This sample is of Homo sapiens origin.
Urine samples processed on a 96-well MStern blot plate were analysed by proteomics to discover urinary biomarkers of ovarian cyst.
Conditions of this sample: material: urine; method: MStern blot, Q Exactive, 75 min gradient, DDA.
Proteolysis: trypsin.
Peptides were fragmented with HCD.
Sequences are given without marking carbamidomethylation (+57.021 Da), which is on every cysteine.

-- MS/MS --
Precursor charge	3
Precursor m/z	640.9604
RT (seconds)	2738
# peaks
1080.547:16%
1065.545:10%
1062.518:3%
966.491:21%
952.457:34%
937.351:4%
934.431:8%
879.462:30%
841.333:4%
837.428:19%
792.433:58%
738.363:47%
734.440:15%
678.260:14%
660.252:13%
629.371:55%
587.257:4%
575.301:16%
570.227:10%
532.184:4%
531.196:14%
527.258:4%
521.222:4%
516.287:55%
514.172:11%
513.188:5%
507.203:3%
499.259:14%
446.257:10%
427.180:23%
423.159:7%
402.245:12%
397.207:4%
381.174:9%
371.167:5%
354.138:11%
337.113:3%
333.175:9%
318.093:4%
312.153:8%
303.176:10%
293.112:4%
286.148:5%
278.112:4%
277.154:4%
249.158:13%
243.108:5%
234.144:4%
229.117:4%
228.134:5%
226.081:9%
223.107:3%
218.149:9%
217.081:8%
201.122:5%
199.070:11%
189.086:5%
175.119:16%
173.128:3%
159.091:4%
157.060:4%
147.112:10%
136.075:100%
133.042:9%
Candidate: QNQCFYNSSYLNVQR
Confidence: 0.99
Elemental formula: C82H121N25O27S | Calculated monoisotopic mass: 1919.8584 Da | Source protein: Alpha-1-acid glycoprotein 2 (ORM2, P19652) | Taxon: Homo sapiens | Measured neutral mass: 1919.859 Da
Ions assigned:
imm Y 136.075
y6 792.433
y4 516.287
y5 629.371
y7 879.462
y8 966.491
y9 1080.547
y1 175.119
b4 531.196
y4-NH3 499.259
b5 678.260
b5-H2O 660.252
internal-YL-CO 249.158
y3 402.245
b3-NH3 354.138
b4-NH3 514.172
y2 303.176
imm C(cam) 133.042
b2-NH3 226.081
b4-H2O 513.188
b3 371.167
y2-NH3 286.148
internal-LN 228.134
b2 243.108
b6 841.333
internal-YL 277.154
internal-YN 278.112
b7-H2O 937.351
y9-H2O 1062.518